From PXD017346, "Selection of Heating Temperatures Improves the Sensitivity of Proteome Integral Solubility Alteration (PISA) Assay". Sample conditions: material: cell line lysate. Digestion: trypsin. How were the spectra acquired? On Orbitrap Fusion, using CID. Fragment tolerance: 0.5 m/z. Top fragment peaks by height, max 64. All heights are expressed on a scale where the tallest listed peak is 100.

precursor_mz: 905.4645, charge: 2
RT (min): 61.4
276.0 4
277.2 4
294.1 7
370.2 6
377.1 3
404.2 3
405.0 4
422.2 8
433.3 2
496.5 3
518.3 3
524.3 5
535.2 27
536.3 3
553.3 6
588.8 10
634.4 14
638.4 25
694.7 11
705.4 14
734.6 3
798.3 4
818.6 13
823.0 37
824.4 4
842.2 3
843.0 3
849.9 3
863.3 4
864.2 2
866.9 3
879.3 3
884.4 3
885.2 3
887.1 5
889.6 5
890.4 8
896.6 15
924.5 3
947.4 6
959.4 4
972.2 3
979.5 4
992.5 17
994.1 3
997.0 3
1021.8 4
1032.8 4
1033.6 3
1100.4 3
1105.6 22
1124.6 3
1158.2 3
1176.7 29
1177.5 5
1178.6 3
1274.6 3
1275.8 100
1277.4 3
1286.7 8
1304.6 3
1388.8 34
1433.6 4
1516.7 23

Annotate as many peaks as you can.
1275.8  b10
1388.8  b11
1176.7  b9
535.2  y4
1516.7  b12
1105.6  b8
992.5  b7
896.6  precursor-H2O^2+
634.4  y5
705.4  y6
818.6  y7
1286.7  y12-H2O
422.2  y3
294.1  y2
889.6  y8
1177.5  b9 M+1
277.2  y2-NH3
518.3  y4-NH3
404.2  y3-H2O
536.3  y4 M+1
1304.6  y12

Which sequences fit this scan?
[TMT6plex]-EFNEDGALAVLQQF
Posterior probability: 0.99

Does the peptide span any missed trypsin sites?
Missed sites: 0.

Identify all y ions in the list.
y2, y3, y4, y5, y6, y7, y8 and y12.

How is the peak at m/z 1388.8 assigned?
m/z 1388.8 is b11: the first 11 residues (EFNEDGALAVL), charge 1+.

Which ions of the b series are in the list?
b7, b8, b9, b10, b11 and b12.